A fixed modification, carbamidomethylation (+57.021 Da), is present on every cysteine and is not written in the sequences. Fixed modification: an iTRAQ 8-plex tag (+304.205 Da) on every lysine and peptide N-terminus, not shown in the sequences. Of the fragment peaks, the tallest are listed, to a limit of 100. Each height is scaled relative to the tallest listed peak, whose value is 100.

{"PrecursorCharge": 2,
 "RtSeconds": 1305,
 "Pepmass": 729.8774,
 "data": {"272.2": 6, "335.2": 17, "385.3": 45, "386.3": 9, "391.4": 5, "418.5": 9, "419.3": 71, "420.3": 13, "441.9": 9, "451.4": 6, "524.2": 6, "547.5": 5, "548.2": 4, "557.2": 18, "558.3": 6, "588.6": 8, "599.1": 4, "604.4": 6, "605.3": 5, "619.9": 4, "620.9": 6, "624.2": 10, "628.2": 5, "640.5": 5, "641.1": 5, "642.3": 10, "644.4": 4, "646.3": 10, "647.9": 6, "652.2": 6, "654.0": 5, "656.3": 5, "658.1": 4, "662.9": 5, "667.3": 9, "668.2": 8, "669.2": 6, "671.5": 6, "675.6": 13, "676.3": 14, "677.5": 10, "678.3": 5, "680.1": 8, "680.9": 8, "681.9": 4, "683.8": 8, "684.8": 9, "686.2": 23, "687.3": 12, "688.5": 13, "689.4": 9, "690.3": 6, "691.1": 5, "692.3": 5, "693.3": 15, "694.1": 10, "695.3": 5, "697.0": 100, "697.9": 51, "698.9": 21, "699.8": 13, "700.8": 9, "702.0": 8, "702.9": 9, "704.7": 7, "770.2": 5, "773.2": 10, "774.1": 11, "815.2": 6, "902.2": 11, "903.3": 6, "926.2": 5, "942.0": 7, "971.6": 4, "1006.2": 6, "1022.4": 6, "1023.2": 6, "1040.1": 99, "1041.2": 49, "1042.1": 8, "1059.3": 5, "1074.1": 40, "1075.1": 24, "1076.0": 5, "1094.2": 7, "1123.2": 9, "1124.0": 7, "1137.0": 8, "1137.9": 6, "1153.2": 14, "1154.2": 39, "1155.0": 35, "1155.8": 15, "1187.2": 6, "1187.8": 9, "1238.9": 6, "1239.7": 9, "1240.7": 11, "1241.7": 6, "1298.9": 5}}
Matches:
1. NPQEEGDIPR | firm
Molecular formula: C54[13C]7H99N18[15N]O22; Monoisotopic mass: 1457.7417 Da; Backbone bonds with an ion: 5 of 9; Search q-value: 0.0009; Order not fixed by the main ion series: P2-Q3, G6-D7, I8-R10
Annotated peaks: 385.3 = y3; 557.2 = y5; 686.2 = y6; 815.2 = y7; 1040.1 = y9; 419.3 = b1; 644.4 = b3; 773.2 = b4; 902.2 = b5; 1074.1 = b7; 926.2 = y8-17; 1022.4 = y9-18; 386.3 = y3 isotope; 420.3 = b1 isotope; 558.3 = y5 isotope; 687.3 = y6 isotope; 903.3 = b5 isotope; 1041.2 = y9 isotope; 1075.1 = b7 isotope

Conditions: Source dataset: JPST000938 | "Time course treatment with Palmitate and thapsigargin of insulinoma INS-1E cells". Source species: Rattus rattus. The digestion used trypsin. Instrument: LTQ Orbitrap Velos; fragmentation: CID. The fragment scans are low resolution (about ±0.5 m/z).